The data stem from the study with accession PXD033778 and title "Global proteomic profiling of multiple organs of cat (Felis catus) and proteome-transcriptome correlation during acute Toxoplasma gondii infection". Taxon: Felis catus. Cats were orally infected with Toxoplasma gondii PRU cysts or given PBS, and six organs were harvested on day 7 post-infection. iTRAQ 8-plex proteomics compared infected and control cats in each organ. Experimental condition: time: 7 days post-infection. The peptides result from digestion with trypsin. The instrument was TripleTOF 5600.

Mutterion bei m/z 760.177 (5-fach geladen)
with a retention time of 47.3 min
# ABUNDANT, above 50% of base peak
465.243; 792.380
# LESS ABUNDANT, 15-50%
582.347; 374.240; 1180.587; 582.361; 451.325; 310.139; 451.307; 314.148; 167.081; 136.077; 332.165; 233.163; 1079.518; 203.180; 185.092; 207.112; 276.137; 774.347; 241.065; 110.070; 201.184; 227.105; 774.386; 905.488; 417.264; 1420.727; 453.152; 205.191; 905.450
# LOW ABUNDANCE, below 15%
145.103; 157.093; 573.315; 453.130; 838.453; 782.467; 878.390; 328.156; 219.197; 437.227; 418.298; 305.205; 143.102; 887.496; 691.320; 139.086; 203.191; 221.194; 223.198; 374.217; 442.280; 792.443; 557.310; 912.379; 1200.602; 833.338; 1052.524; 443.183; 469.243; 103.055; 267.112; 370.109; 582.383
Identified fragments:
451.325,y1
582.361,y2
782.467,y4
465.243,b1
792.380,b4
905.488,b5
1052.524,b6
1180.587,b7
774.386,b4-H2O
332.165,internal SIM
110.070,immonium H
136.077,immonium Y
Putative peptide: [iTRAQ8plex]-C[Carbamidomethyl]PETLFQPSFIGMESAGIHETTYNSIMK[iTRAQ8plex]
Certainty: fairly high, 90%
Modified residues: an iTRAQ 8-plex tag on the N-terminus, carbamidomethylation on C1 and an iTRAQ 8-plex tag on K28 | Formula: C154[13C]14H262N40[15N]2O51S3 | Calculated mass: 3795.8772 Da | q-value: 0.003 | Neutral mass: 3795.849 Da | Order not fixed by the main ion series: P2-T4, P8-N24, S25-I26